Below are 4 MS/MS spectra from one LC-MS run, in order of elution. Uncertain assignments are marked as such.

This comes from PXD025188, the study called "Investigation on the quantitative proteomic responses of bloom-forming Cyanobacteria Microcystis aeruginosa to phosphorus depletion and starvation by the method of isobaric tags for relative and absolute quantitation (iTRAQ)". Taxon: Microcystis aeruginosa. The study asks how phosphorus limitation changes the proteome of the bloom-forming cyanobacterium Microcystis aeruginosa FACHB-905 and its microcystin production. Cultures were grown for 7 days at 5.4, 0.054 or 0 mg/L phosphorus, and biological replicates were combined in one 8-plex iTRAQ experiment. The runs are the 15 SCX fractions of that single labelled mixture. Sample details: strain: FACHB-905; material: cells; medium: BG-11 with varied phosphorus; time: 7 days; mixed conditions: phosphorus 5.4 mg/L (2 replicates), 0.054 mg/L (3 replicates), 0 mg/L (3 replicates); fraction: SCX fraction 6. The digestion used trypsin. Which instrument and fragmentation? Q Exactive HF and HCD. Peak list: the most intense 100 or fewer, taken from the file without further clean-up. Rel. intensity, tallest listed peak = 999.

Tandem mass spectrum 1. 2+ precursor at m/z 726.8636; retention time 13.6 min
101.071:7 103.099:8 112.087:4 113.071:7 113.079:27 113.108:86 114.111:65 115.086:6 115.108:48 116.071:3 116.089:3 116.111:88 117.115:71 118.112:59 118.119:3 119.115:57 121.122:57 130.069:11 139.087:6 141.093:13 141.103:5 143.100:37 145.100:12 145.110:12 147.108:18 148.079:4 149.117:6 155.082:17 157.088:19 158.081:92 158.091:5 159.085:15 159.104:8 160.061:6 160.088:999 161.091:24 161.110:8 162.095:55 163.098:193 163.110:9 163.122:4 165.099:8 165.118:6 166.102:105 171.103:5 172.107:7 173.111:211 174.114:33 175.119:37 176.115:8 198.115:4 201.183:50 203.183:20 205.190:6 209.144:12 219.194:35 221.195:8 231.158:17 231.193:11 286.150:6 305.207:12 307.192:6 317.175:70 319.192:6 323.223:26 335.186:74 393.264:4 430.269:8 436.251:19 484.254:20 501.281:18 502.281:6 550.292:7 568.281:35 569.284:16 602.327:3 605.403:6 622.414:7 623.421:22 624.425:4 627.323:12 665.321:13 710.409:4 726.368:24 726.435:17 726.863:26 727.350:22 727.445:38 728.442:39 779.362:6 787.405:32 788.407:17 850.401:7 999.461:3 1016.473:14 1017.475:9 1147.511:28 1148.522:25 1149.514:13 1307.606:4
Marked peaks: y1 175.119; y4 501.281; y5 602.327; y7 787.405; y9 1016.473; b1 436.251; b2 550.292; b3 665.321; b4 779.362; b5 850.401; y2-NH3 286.150; y4-NH3 484.254; imm Q 101.071; imm R-NH3 112.087; reporter ion 113.108; reporter ion 114.111; reporter ion 115.108; reporter ion 116.111; reporter ion 117.115; reporter ion 118.112; reporter ion 118.119; reporter ion 119.115; reporter ion 121.122; y4 iso1 502.281; y7 iso1 788.407; y9 iso1 1017.475
Assignment: (itraq8)-MNDNATPTQR via the M+1 peak
Certainty: favoured

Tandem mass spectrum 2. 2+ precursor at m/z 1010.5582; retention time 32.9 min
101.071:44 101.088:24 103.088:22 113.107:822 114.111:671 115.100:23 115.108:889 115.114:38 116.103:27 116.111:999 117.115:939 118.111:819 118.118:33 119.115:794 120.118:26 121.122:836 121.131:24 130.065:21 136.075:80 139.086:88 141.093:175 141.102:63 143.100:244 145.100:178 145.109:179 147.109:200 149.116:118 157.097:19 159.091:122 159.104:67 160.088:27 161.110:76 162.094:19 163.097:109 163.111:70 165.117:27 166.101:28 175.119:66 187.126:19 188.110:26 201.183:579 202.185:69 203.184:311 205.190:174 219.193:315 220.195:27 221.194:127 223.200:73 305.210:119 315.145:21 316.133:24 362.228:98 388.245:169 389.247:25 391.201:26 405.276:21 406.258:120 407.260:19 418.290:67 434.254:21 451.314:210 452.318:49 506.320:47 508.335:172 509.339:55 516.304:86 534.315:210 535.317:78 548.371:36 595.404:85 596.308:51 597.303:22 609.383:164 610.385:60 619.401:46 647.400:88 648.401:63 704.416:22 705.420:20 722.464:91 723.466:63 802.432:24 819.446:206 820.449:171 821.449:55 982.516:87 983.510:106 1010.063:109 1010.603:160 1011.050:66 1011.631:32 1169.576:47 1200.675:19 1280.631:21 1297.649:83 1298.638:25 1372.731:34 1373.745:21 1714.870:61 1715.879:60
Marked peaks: y1 451.314; y2 508.335; y3 609.383; y4 722.464; b1 406.258; b2 534.315; b3 647.400; b4 704.416; b5 819.446; b6 982.516; b2-H2O 516.304; a2 506.320; a3 619.401; imm Q 101.071; imm Y 136.075; imm W 159.091; whole tag 305.210; reporter ion 113.107; reporter ion 114.111; reporter ion 115.108; reporter ion 115.114; reporter ion 116.103; reporter ion 116.111; reporter ion 117.115; reporter ion 118.111; reporter ion 118.118; reporter ion 119.115; reporter ion 120.118; reporter ion 121.122; b1 iso1 407.260; y1 iso1 452.318; y2 iso1 509.339; b2 iso1 535.317; y3 iso1 610.385; b3 iso1 648.401; b4 iso1 705.420; y4 iso1 723.466; b5 iso1 820.449; b5 iso2 821.449
Assignment: (itraq8)-TQLGDYWQITGK(itraq8) via the M+2 peak
Certainty: secure
Modifications: an iTRAQ 8-plex tag on the N-terminus and an iTRAQ 8-plex tag on K12
Backbone bonds with an ion: 10 of 11
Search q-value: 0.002
Protein match: Phosphoribosylformylglycinamidine synthase subunit PurL (purL, B0JV28)
Order taken from the database: W7-Q8

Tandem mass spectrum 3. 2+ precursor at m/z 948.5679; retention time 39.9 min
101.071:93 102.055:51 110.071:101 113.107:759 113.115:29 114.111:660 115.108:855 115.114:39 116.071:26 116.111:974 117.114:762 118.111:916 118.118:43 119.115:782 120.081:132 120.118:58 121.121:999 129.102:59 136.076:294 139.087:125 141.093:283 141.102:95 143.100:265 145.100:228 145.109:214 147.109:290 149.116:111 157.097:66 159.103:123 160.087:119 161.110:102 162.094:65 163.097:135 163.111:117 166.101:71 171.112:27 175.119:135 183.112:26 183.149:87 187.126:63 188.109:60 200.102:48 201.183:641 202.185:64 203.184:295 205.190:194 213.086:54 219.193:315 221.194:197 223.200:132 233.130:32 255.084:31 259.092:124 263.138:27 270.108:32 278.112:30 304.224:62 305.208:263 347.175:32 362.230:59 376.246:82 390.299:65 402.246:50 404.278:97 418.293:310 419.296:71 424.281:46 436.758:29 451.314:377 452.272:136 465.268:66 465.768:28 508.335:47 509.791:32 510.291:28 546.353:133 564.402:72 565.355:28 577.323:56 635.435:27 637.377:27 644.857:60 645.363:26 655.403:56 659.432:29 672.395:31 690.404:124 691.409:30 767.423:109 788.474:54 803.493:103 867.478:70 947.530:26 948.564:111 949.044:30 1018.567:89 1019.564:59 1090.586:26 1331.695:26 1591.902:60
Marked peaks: y1 451.314; y2 564.402; y3 635.435; b1 418.293; b2 546.353; b3 659.432; b4 788.474; b6 1018.567; a1 390.299; imm Q 101.071; imm E 102.055; reporter ion 113.107; reporter ion 113.115; reporter ion 114.111; reporter ion 115.108; reporter ion 115.114; reporter ion 116.111; reporter ion 117.114; reporter ion 118.111; reporter ion 118.118; reporter ion 119.115; reporter ion 120.118; reporter ion 121.121; b1 iso1 419.296; b6 iso1 1019.564
Assignment: (itraq8)-LQLETEIEALK(itraq8) via the M+1 peak
Certainty: probable
Modifications: an iTRAQ 8-plex tag on the N-terminus and an iTRAQ 8-plex tag on K11
Backbone bonds with an ion: 8 of 10
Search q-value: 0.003
Order taken from the database: T5-E6, I7-E8

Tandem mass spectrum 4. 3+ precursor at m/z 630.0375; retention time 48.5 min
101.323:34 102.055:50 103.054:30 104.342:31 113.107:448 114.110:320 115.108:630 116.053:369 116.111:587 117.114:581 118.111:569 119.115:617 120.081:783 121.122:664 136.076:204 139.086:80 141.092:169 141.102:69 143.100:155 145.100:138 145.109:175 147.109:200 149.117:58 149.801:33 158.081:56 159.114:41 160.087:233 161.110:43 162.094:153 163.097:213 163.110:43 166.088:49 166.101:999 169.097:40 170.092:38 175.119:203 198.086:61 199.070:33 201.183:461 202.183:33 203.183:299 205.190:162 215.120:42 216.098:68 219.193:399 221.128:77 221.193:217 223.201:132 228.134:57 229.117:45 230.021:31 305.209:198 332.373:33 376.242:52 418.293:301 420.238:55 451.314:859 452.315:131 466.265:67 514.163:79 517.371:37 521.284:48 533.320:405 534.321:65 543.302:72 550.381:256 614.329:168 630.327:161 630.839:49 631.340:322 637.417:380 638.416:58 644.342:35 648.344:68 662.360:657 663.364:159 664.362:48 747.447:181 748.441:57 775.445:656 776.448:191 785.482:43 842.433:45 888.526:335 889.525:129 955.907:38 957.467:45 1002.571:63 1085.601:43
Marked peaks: y1 451.314; y2 550.381; y3 637.417; b1 418.293; b2 533.320; b3 662.360; b4 775.445; b5 888.526; b6 1002.571; b7-H2O 1085.601; a4 747.447; imm E 102.055; whole tag 305.209; reporter ion 113.107; reporter ion 114.110; reporter ion 115.108; reporter ion 116.111; reporter ion 117.114; reporter ion 118.111; reporter ion 119.115; reporter ion 121.122; y1 iso1 452.315; b2 iso1 534.321; y3 iso1 638.416; b3 iso1 663.364; b3 iso2 664.362; b4 iso1 776.448; b5 iso1 889.525
Assignment: (itraq8)-LDELLNTFSVK(itraq8) via the M+1 peak
Certainty: secure
Modifications: an iTRAQ 8-plex tag on the N-terminus and an iTRAQ 8-plex tag on K11
Backbone bonds with an ion: 9 of 10
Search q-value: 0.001
Protein match: Dynamin N-terminal domain-containing protein (MAE_23950, B0JH65)
Order taken from the database: T7-F8